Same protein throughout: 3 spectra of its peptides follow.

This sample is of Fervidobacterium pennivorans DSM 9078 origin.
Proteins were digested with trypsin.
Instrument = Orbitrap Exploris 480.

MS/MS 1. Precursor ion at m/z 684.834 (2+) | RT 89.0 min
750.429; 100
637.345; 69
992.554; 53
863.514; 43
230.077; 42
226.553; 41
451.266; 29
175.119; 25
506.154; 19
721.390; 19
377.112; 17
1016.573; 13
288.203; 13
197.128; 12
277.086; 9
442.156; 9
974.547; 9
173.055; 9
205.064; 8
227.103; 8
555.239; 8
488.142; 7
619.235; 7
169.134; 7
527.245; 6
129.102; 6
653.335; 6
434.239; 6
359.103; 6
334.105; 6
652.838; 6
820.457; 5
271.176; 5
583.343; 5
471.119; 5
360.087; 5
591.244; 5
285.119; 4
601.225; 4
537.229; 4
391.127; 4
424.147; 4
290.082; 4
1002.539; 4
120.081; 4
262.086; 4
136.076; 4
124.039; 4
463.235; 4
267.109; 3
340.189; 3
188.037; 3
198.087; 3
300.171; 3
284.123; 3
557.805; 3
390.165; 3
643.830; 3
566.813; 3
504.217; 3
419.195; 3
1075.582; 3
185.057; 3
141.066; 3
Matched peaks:
175.119 y1 +R
288.203 y2 +L
451.266 y3 +Y
637.345 y4 +W
750.429 y5 +I
863.514 y6 +I
992.554 y7 +E
173.055 b2 +DG
230.077 b3 +G
377.112 b4 +M[Oxidation]
506.154 b5 +E
619.235 b6 +I
271.176 y2-NH3
434.239 y3-NH3
974.547 y7-H2O
359.103 b4-H2O
442.156 b5-CH4SO
488.142 b5-H2O
555.239 b6-CH4SO
601.225 b6-H2O
591.244 a6
652.838 precursor-CH4SO(2+)
205.064 int(GM[Oxidation])
262.086 int(GGM[Oxidation])
277.086 int(M[Oxidation]E)
300.171 int(IW)
334.105 int(GM[Oxidation]E)
391.127 int(GGM[Oxidation]E)
463.235 int(IWY)
136.076 Imm-Y
653.335 precursor-CH4SO(2+) 13C
Likeliest peptide: DGGM[Oxidation]EIIWYLR
Match confidence: high
Also possible: none found

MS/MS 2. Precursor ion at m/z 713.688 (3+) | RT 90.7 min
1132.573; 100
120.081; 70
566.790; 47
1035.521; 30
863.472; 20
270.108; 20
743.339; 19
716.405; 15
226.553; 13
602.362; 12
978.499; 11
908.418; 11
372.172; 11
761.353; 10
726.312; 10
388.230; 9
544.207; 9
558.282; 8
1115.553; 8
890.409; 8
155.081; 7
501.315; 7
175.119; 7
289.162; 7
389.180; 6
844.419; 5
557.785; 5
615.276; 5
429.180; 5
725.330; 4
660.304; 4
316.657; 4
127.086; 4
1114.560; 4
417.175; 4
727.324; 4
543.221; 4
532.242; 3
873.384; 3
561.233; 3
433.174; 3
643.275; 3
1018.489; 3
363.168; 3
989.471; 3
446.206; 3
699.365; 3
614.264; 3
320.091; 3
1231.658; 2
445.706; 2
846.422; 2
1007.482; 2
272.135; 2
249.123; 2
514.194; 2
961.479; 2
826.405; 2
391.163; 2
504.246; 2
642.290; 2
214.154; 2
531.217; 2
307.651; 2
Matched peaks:
175.119 y1 +R
289.162 y2 +N
388.230 y3 +V
501.315 y4 +L
602.362 y5 +T
716.405 y6 +N
863.472 y7 +F
978.499 y8 +D
1035.521 y9 +G
1132.573 y10 +P
566.790 y10(2+)
446.206 b4
561.233 b5 +D
660.304 b6 +V
761.353 b7 +T
908.418 b8 +F
1007.482 b9 +V
272.135 y2-NH3
961.479 y8-NH3
1018.489 y9-NH3
1114.560 y10-H2O
1115.553 y10-NH3
557.785 y10-H2O(2+)
558.282 y10-NH3(2+)
429.180 b4-NH3
543.221 b5-H2O
544.207 b5-NH3
642.290 b6-H2O
643.275 b6-NH3
743.339 b7-H2O
844.419 b8-CH4SO
890.409 b8-H2O
989.471 b9-H2O
214.154 a2
127.086 int(PG-CO)
155.081 int(PG)
249.123 int(TF)
270.108 int(PGD)
320.091 int(GM[Oxidation]D)
363.168 int(FNT)
417.175 int(PGDF)
433.174 int(LGM[Oxidation]D)
531.217 int(PGDFN)
120.081 Imm-F
Likeliest peptide: QLGM[Oxidation]DVTFVPGDFNTLVNR
Match confidence: high
Also possible: none found

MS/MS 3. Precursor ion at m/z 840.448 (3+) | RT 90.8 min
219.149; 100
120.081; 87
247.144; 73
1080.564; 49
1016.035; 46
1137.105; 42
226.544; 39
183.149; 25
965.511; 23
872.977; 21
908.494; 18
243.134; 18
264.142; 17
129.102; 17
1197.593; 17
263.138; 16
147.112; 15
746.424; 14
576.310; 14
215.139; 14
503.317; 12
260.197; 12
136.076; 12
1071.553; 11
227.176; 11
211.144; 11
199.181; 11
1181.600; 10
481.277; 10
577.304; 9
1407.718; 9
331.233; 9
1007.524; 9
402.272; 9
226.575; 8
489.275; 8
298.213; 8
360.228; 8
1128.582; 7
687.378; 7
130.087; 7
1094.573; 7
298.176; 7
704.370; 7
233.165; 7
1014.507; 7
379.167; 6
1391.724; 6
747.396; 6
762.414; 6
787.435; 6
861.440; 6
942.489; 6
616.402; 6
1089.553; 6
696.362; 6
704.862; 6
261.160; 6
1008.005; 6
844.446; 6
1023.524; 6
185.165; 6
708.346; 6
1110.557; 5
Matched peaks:
147.112 y1 +K
260.197 y2 +L
331.233 y3 +A
402.272 y4 +A
503.317 y5 +T
616.402 y6 +I
687.378 y13(2+)
787.435 y15(2+) +TV
844.446 y16(2+) +N
872.977 y17(2+) +G
908.494 y18(2+) +A
965.511 y19(2+) +N
1016.035 y20(2+) +T
1080.564 y21(2+) +E
1137.105 y22(2+) +I
247.144 b2 +FV
360.228 b3 +I
489.275 b4 +E
704.370 b6 +TN
129.102 y1-H2O
130.087 y1-NH3
1007.524 y20-NH3(2+)
1071.553 y21-H2O(2+)
1128.582 b11-H2O
219.149 a2
199.181 int(II-CO)
215.139 int(IT)
227.176 int(II)
243.134 int(IE)
120.081 Imm-F
Likeliest peptide: FVIETNAGNTVREGMGNIITAALK
Match confidence: high
Also possible: none found

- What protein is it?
  ABC-type dipeptide transport system, periplasmic component (Ferpe_1837, H9UEE5).

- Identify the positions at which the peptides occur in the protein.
  DGGMEIIWYLR (95-105), FVIETNAGNTVREGMGNIITAALK (404-427), QLGMDVTFVPGDFNTLVNR (428-446).

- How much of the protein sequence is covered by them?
  54/577 residues (9%).